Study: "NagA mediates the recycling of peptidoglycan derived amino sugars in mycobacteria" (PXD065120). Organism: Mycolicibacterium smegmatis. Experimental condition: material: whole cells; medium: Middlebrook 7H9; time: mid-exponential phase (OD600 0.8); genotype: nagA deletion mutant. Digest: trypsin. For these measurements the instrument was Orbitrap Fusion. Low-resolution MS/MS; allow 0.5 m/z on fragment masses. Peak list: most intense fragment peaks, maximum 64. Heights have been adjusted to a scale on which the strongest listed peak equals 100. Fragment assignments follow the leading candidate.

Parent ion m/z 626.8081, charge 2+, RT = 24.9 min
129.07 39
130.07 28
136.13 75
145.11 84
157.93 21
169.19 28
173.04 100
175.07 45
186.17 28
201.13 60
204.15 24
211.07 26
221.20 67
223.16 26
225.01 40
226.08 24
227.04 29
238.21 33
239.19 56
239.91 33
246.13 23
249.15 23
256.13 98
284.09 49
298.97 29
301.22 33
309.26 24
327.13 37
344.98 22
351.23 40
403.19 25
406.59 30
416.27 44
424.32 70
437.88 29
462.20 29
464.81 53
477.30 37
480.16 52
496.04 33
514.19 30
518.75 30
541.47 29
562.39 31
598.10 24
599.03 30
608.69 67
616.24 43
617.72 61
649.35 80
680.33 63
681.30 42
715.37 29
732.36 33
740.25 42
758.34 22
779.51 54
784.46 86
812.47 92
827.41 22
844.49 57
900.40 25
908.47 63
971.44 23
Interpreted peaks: 204.15: y2 +GK | 351.23: y3 +M[Oxidation] | 480.16: y4 +E | 680.33: y6 +TV | 779.51: y7 +V | 908.47: y8 +E | 173.04: b2 +AT | 344.98: b4 +TA | 129.07: y1-H2O | 186.17: y2-H2O | 462.20: y4-H2O | 256.13: b3-H2O | 327.13: b4-H2O | 145.11: a2 | 246.13: a3 | 617.72: prec-H2O++
ID: ATTAEVTVEM[Oxidation]GK
Probability: 99%
Modified residues: oxidation on M10
Intensity explained: 30%
Taxon: Mycolicibacterium smegmatis
Observed mass: 1251.602 Da
Order not shown by the fragments: A1-T2, T3-A4, T7-V8, G11-K12